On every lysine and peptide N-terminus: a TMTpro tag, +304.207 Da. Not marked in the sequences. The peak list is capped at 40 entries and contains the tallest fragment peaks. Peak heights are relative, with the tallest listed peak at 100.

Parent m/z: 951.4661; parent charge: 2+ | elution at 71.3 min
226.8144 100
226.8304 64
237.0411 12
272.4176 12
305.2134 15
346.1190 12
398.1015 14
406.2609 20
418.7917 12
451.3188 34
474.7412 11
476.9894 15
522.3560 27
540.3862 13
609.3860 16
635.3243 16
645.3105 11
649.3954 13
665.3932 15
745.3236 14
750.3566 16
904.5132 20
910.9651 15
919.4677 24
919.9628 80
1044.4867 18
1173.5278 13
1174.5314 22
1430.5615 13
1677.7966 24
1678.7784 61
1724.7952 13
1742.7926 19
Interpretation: TNDDFFEM[Oxidation]MK
Reliability: low, 45%
Other possibilities: TNDDFFEMM[Oxidation]K [low, 45%]
Positional isomers that this scan does not fully resolve.
Measured neutral mass: 1900.918 Da
Annotated peaks, taking the likeliest candidate: 451.32 [y1] | 919.47 [precursor-CH4SO++] | 406.26 [b1] | 1044.49 [b6] | 750.36 [b4] | 635.32 [b3] | 665.39 [y3-CH4SO] | 305.21 [intact tag] | 1173.53 [b7]

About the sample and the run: Digestion of the proteins employed trypsin. Source instrument: Orbitrap Fusion Lumos.